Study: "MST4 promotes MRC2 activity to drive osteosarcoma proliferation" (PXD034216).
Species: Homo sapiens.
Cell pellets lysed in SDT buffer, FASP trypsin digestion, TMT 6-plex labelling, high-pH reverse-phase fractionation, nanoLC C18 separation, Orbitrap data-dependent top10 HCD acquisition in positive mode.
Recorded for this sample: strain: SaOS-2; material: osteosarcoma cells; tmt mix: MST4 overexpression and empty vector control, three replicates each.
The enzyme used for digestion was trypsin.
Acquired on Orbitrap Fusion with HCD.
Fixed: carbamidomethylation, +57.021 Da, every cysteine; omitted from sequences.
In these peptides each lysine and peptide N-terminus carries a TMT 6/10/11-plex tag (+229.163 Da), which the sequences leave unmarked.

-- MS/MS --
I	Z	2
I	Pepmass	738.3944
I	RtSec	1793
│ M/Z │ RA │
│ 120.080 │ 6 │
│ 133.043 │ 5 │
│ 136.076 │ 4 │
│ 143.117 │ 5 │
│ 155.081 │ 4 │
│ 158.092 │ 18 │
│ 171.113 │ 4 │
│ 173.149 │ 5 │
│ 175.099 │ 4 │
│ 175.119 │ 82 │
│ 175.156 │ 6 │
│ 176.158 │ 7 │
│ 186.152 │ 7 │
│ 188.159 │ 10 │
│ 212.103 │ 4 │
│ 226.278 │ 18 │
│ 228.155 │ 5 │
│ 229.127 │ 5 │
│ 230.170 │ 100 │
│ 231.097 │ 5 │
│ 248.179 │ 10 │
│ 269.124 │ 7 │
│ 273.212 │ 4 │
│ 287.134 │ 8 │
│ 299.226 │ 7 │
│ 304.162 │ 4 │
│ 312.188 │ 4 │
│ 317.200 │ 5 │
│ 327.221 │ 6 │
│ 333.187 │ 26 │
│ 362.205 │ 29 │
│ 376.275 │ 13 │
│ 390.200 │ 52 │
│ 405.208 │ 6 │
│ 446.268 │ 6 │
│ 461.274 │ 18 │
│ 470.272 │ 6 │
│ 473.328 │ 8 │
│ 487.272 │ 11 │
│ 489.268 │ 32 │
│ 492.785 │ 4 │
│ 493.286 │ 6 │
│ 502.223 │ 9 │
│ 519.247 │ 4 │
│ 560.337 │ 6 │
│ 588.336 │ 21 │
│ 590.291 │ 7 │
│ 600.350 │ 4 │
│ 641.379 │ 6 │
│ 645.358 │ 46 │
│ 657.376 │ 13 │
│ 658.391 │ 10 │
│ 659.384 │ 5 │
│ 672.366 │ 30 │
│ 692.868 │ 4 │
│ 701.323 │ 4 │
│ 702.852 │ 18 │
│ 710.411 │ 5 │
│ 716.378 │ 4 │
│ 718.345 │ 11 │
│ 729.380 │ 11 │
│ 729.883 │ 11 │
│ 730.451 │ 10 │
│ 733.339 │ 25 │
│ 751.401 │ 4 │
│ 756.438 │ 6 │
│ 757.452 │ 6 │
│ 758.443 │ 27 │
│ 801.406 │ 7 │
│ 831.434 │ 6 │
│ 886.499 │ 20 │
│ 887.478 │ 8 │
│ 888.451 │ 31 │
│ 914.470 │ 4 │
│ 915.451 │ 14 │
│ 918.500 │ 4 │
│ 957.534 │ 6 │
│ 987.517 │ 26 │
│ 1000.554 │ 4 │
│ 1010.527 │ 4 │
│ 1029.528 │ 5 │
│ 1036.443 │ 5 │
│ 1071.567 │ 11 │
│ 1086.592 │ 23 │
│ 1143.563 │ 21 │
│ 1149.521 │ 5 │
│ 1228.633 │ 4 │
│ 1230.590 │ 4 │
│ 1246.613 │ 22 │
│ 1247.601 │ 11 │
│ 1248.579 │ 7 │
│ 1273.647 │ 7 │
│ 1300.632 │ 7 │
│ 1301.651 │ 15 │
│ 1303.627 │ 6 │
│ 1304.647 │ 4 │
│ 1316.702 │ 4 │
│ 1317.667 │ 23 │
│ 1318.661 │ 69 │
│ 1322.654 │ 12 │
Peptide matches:
* CVVGIQANTER | almost certain, 99%
PTMs: only the fixed ones
Calculated monoisotopic mass: 1474.7765 Da
Error: -1.5 ppm
Cleavages seen: 10 of 10
Protein match: Fumarate hydratase, mitochondrial (FH, P07954)
Residues: 434-444
Protein's organism: Homo sapiens
Specificity: one end was not made by the enzyme
Peaks accounted for:
- 175.119: y1
- 304.162: y2
- 405.208: y3
- 519.247: y4
- 590.291: y5
- 718.345: y6
- 831.434: y7
- 888.451: y8
- 987.517: y9
- 1086.592: y10
- 390.200: b1
- 489.268: b2
- 588.336: b3
- 645.358: b4
- 758.443: b5
- 886.499: b6
- 957.534: b7
- 1071.567: b8
- 1301.651: b10
- 158.092: y1-NH3
- 287.134: y2-NH3
- 502.223: y4-NH3
- 701.323: y6-NH3
- 362.205: a1
- 461.274: a2
- 560.337: a3
- 730.451: a5
- 729.380: p-H2O(2+)
- 729.883: p-NH3(2+)
- 143.117: int GI-CO
- 171.113: int GI
- 231.097: int TE
- 133.043: immonium C(cam)
- 230.170: cleaved tag